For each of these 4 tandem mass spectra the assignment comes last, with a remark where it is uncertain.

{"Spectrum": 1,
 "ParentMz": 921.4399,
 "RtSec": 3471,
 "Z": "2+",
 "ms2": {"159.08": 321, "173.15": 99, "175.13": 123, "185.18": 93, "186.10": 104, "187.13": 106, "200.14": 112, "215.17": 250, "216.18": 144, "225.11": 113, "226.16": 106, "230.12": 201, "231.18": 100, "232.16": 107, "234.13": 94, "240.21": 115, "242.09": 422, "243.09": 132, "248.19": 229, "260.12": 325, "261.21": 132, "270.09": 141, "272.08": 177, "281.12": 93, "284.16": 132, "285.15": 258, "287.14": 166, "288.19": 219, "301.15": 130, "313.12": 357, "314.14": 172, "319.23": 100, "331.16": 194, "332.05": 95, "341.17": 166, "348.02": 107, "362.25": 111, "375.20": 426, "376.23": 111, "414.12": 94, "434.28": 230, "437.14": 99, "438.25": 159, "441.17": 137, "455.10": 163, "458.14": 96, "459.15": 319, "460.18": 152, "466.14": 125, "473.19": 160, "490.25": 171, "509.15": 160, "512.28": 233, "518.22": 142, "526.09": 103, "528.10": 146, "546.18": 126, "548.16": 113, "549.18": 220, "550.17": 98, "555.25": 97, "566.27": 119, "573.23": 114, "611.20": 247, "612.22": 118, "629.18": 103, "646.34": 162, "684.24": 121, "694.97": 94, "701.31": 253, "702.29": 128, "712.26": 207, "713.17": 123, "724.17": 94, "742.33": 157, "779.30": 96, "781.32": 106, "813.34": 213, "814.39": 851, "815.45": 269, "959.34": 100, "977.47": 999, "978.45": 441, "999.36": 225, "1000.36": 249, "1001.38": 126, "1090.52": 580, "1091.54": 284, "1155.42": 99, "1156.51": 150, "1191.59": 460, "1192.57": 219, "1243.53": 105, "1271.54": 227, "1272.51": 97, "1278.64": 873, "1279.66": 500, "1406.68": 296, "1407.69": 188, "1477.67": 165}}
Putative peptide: no peptide assigned

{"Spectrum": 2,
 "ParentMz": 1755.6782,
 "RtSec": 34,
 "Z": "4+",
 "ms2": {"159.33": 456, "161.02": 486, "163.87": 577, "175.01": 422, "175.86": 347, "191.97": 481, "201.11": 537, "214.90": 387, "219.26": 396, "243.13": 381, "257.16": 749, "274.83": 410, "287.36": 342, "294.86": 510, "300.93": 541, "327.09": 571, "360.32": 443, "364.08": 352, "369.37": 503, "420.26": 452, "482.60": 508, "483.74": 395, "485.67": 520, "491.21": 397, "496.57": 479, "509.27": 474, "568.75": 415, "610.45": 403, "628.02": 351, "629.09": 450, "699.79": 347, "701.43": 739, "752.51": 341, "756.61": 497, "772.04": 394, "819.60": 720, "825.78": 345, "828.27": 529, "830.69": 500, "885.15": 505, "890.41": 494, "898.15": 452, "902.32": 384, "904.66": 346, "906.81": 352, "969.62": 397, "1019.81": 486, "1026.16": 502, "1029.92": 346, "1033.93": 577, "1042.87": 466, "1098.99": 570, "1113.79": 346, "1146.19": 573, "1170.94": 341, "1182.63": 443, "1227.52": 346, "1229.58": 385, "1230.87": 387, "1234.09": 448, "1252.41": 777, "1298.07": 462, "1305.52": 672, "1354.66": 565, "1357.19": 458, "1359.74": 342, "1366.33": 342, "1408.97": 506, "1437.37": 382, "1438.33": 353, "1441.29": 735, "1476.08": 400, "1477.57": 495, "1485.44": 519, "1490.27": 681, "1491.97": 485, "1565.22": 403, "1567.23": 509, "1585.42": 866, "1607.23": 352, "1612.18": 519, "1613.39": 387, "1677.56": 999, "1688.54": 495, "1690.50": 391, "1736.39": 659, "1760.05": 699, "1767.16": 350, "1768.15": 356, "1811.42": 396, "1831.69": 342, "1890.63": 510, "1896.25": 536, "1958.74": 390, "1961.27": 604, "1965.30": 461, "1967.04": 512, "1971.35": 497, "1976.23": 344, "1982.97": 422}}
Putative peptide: unknown

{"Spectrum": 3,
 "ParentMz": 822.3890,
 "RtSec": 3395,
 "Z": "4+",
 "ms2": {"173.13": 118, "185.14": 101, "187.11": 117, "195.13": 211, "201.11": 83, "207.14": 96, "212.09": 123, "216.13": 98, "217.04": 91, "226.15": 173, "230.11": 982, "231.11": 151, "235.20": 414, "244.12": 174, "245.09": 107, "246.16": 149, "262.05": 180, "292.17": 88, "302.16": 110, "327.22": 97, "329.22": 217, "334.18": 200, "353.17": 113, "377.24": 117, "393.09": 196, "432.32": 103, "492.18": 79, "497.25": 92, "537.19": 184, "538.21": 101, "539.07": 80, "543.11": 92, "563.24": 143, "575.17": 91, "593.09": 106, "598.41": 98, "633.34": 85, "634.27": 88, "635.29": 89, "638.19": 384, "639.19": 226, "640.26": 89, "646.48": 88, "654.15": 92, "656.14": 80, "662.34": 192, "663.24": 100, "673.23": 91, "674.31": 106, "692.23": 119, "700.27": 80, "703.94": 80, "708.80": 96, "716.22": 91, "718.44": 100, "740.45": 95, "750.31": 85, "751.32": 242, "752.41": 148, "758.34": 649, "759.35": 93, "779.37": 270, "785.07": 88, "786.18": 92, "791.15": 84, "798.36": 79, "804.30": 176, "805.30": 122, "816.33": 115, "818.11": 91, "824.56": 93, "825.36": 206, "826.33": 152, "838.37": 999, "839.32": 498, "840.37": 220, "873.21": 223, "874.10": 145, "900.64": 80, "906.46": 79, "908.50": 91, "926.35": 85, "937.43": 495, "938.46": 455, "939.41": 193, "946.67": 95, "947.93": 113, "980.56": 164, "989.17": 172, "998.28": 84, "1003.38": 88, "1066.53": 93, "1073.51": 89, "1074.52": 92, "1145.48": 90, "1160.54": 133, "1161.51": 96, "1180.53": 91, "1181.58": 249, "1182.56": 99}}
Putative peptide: unassigned

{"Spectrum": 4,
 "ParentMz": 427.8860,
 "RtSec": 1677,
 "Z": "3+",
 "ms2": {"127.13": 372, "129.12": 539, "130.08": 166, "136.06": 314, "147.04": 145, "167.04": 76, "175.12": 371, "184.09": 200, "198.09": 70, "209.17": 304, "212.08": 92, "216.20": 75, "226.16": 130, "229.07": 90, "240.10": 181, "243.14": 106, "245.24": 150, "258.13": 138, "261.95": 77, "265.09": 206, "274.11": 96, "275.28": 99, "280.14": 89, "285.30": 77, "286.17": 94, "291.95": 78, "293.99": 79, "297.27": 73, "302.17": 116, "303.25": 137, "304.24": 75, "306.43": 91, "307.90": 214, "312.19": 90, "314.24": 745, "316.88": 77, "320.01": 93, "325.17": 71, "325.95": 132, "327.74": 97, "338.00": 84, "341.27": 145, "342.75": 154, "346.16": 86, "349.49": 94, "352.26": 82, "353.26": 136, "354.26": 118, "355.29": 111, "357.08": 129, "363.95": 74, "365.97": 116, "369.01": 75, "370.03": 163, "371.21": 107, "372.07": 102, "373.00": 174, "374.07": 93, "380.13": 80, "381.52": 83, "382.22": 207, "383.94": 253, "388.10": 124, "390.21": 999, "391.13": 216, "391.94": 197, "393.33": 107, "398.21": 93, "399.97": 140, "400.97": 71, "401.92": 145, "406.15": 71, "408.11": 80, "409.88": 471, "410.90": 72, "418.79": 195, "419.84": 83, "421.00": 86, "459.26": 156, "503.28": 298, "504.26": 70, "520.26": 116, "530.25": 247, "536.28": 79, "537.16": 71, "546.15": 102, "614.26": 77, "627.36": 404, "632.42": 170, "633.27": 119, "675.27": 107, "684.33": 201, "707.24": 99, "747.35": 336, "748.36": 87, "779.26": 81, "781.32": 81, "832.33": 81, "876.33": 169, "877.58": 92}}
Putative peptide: QNFLEFIENK
Assignment confidence: 30%
Could also be: none
Matched peaks: 129.12 y1-H2O | 147.04 y1 | 243.14 b2 | 325.95 y5^2+ | 503.28 y4 or b4 | 520.26 y8^2+ | 614.26 b5-H2O

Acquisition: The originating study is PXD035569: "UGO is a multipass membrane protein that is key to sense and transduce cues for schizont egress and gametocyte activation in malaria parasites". Sample origin: Plasmodium berghei ANKA. The study examines how the guanylyl cyclase GCα is regulated in Plasmodium berghei, identifying membrane cofactors UGO and SLF needed for schizont egress and gametocyte stimulation. Co-immunoprecipitations from purified gametocytes were analysed by mass spectrometry to find GCα interaction partners. Digestion of the proteins employed trypsin. The peptides were measured on Orbitrap Fusion Lumos. Fragment masses are of low resolution, good to about 0.5 m/z.